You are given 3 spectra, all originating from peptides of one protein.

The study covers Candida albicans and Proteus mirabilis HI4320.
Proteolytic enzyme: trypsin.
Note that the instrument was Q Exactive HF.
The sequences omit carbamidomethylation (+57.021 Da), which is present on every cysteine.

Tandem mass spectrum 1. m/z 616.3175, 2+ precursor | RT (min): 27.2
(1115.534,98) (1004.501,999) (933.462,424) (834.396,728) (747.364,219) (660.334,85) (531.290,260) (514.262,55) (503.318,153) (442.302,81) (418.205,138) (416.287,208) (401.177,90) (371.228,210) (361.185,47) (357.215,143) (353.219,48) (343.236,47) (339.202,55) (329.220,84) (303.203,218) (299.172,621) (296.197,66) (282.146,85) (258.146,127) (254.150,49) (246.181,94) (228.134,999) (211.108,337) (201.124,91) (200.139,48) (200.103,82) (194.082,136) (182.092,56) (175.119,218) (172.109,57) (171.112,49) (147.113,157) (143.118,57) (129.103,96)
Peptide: VQAVSSELGGER
Estimated confidence: 99%
Assigned peaks:
y10: 1004.501
b2: 228.134
y8: 834.396
b3: 299.172
y9: 933.462
b2-NH3: 211.108
y5: 531.290
y7: 747.364
y1: 175.119
y4: 418.205
internal-AVS: 258.146
y11-NH3: 1115.534
y4-NH3: 401.177
y6: 660.334
b3-NH3: 282.146
internal-QA: 200.103
internal-QA-CO: 172.109
internal-AV-CO: 143.118
y5-NH3: 514.262
internal-AV: 171.112
a2: 200.139
y3: 361.185

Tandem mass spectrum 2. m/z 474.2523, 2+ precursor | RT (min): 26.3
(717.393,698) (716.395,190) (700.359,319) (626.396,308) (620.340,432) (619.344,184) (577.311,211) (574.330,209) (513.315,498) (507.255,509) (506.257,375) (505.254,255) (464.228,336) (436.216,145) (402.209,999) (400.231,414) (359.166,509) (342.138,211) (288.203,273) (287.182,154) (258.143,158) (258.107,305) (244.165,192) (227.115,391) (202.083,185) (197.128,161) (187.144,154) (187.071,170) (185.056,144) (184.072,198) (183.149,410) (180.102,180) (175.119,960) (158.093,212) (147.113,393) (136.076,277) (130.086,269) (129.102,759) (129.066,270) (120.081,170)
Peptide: AGELIM[Oxidation]AAR
Estimated confidence: 99%
Assigned peaks:
y1: 175.119
y5-CH4SO: 513.315
y4-CH4SO: 400.231
y4: 464.228
y6-CH4SO: 626.396
b3: 258.107
b2: 129.066
y1-NH3: 158.093
y5: 577.311

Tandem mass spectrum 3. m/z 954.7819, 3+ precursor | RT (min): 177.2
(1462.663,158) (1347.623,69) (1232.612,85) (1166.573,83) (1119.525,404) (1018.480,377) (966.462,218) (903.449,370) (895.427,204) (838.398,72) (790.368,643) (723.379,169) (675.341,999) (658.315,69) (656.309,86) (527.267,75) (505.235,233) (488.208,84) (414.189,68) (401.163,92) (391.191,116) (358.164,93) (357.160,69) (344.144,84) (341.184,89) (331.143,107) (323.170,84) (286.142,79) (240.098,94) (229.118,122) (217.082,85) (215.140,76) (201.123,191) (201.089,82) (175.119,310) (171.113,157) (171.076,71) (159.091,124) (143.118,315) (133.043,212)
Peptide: GICTLEDLAEQGIDDLTDIDGLNSER
Estimated confidence: 99%
Assigned peaks:
y6: 675.341
y7: 790.368
y10: 1119.525
y9: 1018.480
y8: 903.449
a2: 143.118
y1: 175.119
y4: 505.235
imm(C(cam)): 133.043
internal-DL-CO: 201.123
y13: 1462.663
b2: 171.113
internal-DL: 229.118
y3: 391.191
b3: 331.143
internal-GIDD: 401.163
b6-H2O: 656.309
internal-TD: 217.082
y11: 1232.612
internal-IDD: 344.144
y4-NH3: 488.208
internal-AE: 201.089
internal-GID: 286.142
internal-TL: 215.140
b5-H2O: 527.267
y6-NH3: 658.315

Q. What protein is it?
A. Transcription termination/antitermination protein NusA (nusA, B4F2B8, Proteus mirabilis).

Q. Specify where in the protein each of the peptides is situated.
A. VQAVSSELGGER (259-270), GICTLEDLAEQGIDDLTDIDGLNSER (459-484), AGELIMAAR (485-493).

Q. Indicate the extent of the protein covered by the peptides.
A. 47/502 residues (9%).